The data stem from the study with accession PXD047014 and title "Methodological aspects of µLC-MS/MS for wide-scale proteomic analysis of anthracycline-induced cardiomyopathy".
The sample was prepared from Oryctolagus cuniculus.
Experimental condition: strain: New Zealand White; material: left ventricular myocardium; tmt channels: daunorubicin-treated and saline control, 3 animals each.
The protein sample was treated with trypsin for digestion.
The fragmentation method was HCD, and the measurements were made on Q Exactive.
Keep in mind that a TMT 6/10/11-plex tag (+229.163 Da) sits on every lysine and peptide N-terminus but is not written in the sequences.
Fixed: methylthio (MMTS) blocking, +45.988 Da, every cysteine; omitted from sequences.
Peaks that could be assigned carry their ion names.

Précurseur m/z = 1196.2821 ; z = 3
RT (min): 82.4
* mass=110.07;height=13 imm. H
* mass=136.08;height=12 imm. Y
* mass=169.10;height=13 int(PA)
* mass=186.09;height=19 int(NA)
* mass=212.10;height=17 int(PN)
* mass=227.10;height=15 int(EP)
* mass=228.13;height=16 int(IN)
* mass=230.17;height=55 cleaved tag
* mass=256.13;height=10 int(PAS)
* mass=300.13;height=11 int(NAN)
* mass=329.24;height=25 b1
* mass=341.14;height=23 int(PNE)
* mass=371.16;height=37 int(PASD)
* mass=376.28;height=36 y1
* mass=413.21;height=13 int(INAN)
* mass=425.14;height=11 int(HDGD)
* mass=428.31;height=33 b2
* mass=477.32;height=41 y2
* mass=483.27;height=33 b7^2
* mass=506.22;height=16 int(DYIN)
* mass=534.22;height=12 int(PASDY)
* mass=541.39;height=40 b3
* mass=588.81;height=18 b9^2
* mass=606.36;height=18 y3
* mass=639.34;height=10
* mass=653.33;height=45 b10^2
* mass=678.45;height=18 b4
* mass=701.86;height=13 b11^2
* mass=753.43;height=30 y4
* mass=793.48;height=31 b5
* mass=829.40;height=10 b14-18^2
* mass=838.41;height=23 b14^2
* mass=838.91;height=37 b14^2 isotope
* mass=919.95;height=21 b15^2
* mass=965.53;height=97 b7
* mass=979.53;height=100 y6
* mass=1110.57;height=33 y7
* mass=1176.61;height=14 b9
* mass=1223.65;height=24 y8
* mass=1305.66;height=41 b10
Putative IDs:
1) VVLHDGDPNEPASDYINANIIMPEFETK	99%
Monoisotopic mass: 3585.8067 Da
Bonds covered: 18 of 27
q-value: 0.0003